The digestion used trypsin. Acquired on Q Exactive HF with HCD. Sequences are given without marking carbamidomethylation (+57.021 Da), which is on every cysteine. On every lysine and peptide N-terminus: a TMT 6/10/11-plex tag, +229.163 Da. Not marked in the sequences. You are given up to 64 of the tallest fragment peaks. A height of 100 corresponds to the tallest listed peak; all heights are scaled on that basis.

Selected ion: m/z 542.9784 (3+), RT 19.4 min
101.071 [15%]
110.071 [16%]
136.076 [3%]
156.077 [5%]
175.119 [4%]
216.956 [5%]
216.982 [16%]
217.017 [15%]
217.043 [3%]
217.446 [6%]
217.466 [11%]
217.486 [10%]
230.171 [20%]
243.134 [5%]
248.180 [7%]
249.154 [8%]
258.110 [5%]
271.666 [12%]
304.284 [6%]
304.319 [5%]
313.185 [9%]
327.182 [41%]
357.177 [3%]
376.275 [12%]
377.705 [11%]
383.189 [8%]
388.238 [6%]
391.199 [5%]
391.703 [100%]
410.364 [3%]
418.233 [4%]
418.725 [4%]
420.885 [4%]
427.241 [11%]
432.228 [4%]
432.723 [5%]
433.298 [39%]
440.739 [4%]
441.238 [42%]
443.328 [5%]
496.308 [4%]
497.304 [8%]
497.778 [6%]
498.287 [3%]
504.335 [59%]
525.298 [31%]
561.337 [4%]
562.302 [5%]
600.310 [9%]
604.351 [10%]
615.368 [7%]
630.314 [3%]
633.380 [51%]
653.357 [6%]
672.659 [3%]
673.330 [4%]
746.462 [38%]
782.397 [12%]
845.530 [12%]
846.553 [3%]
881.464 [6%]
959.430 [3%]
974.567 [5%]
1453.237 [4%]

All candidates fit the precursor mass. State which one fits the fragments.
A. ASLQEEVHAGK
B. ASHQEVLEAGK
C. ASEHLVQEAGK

Answer: B
Matched b and y ions per candidate: 5 for A, 17 for B and 7 for C.

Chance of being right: 0.99
Annotated peaks:
- imm. Q, 101.071
- imm. H, 110.071
- tag ion, 230.171
- int(LE), 243.134
- int(QE), 258.110
- b4²⁺, 327.182
- int(QEV), 357.177
- y1, 376.275
- b5-NH3²⁺, 383.189
- b2, 388.238
- b5²⁺, 391.703
- b6-H2O²⁺, 432.228
- b6-NH3²⁺, 432.723
- y2, 433.298
- b6²⁺, 441.238
- a3, 497.304
- b7²⁺, 497.778
- y3, 504.335
- b3, 525.298
- b8²⁺, 562.302
- y4-H2O, 615.368
- y4, 633.380
- b4, 653.357
- y5, 746.462
- b5, 782.397
- y6, 845.530
- b6, 881.464
- y7, 974.567